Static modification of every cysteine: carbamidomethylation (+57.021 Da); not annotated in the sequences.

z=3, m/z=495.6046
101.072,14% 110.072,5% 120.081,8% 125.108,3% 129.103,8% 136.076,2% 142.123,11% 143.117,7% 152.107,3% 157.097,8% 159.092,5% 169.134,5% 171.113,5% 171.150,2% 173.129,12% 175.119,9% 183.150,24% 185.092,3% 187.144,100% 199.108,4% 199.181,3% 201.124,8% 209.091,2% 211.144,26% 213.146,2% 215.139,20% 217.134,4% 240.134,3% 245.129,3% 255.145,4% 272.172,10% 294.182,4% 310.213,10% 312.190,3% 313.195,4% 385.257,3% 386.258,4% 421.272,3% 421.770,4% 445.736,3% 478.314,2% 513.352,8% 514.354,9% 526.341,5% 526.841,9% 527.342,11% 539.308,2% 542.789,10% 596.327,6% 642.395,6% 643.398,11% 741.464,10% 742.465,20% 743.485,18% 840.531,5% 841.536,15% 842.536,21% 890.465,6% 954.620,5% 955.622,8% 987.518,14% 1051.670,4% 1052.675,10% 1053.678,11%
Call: LSISPPFFGHGGIR - 90%
Formula: C70H105N19O17; Intensity explained: 14%; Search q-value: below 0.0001; Precursor neutral mass: 1483.792 Da; Order not shown by the fragments: L1-S2, I3-S4, H10-I13
Annotation: 110.072 (Imm-H), 120.081 (Imm-F), 173.129 (a2), 175.119 (y1), 201.124 (b2), 445.736 (y8 2+), 539.308 (y5), 542.789 (y10 2+), 596.327 (y6), 890.465 (y8), 987.518 (y9)

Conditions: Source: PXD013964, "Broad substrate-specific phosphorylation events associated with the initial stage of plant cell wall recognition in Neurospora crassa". Sample: Neurospora crassa. Recorded for this sample: strain: FGSC 2489; genotype: wild type; medium: Vogel's salts, pre-grown on 2% sucrose; treatment: D-galacturonic acid + L-rhamnose; dose: 1 mM each; time: 2 minute. Protein cleavage by trypsin. The instrument was Q Exactive.